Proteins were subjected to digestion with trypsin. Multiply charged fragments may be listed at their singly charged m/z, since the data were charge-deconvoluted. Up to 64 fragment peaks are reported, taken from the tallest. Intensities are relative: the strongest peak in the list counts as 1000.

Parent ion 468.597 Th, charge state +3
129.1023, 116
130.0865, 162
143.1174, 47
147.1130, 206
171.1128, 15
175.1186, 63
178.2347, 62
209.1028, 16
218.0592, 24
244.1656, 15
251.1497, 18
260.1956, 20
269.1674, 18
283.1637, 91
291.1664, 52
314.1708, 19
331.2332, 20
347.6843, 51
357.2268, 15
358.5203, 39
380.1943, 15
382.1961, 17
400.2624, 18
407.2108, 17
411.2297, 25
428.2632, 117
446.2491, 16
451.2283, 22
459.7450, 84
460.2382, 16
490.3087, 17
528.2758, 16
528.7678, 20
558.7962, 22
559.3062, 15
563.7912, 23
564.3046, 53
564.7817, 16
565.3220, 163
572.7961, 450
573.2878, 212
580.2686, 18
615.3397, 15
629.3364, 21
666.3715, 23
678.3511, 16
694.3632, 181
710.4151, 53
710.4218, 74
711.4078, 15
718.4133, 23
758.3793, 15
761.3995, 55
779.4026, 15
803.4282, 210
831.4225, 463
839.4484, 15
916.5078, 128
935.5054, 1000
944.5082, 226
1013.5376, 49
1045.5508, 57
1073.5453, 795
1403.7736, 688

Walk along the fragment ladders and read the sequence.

Precursor: m/z 468.597; charge: 3+; neutral mass: 1402.769 Da.

y-ion series, C-terminus onward, starting at 19.018 (water plus a proton):
y1 147.1130: +128.0952 = K
y2 260.1956: +113.0826 = L/I
y3 331.2332: +71.0376 = A
y? 710.4218: +379.1886 = unidentified residues
y? 839.4484: +129.0266 = E
Step from the last y ion to MH+: 564.33 = unidentified residues

Start at 1.007 (a proton) and follow the b series from the N-terminus:
b? 357.2268: +356.2195 = unidentified residues
b? 428.2632: +71.0364 = A
b? 565.3220: +137.0588 = H
b? 694.3632: +129.0412 = E
b? 831.4225: +137.0593 = H
b? 944.5082: +113.0857 = L/I
b? 1073.5453: +129.0371 = E
MH+ less water exceeds the last b ion by 312.22, corresponding to possibly R + R

Result: [gap 356.2195]AHEHLEALK, incomplete where a mass is shown. L = Leu or Ile.

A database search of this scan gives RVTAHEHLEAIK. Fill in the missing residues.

356.2195 = RVT (calculated 356.217)
The whole peptide comes to 1402.768 Da, against 1402.769 measured.

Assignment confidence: confident, 99%
Assigned peaks: {"129.1023": "y1-H2O", "130.0865": "y1-NH3", "147.1130": "y1", "209.1028": "internal-AH", "251.1497": "internal-HL", "260.1956": "y2", "283.1637": "b5 2+", "314.1708": "internal-LEA", "331.2332": "y3", "347.6843": "b6 2+", "357.2268": "b3", "380.1943": "internal-EHL", "407.2108": "b7-H2O 2+", "411.2297": "b4-NH3", "428.2632": "b4", "451.2283": "internal-HLEA", "528.2758": "b9-H2O 2+", "528.7678": "b9-NH3 2+", "563.7912": "b10-H2O 2+", "565.3220": "b5", "572.7961": "b10 2+", "615.3397": "y11-H2O 2+", "629.3364": "b11 2+", "666.3715": "a6", "694.3632": "b6", "710.4218": "y6", "803.4282": "a7", "831.4225": "b7", "839.4484": "y7", "916.5078": "a8", "944.5082": "b8", "1045.5508": "a9", "1073.5453": "b9", "1403.7736": "prec"}